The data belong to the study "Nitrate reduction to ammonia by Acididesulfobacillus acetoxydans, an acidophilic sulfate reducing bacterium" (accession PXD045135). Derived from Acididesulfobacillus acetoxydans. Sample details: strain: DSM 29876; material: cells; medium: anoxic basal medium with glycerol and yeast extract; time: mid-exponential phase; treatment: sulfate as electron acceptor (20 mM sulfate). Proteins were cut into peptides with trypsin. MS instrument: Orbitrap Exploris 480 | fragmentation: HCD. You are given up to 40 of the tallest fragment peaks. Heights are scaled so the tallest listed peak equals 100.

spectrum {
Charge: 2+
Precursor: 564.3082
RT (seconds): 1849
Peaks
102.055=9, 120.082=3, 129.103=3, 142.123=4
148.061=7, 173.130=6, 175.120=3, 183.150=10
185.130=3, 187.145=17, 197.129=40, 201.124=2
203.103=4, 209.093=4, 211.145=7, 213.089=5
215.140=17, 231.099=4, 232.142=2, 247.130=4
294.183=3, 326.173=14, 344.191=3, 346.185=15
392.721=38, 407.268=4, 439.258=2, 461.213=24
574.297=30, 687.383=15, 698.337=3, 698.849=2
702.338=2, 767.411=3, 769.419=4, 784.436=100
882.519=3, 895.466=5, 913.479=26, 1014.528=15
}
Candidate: ITEPLLDNGR
Match confidence: 0.99
Molecular formula: C48H82N14O17
Bonds covered: 9 of 9
From protein: Adenylyl-sulfate reductase (DEACI_0465, A0A8S0XAH9)
Observed mass: 1126.602 Da
Explained peaks: E immonium 102.055, y1 175.120, internal PL-CO 183.150, a2 187.145, b2-H2O 197.129, internal TE-CO 203.103, internal PL 211.145, internal TE-H2O 213.089, b2 215.140, internal TE 231.099, y2 232.142, b3-H2O 326.173, y6^2 344.191, y3 346.185, y7^2 392.721, internal PLLD 439.258, y4 461.213, y5 574.297, y6 687.383, y7-NH3 767.411, y7 784.436, y8-H2O 895.466, y8 913.479, y9 1014.528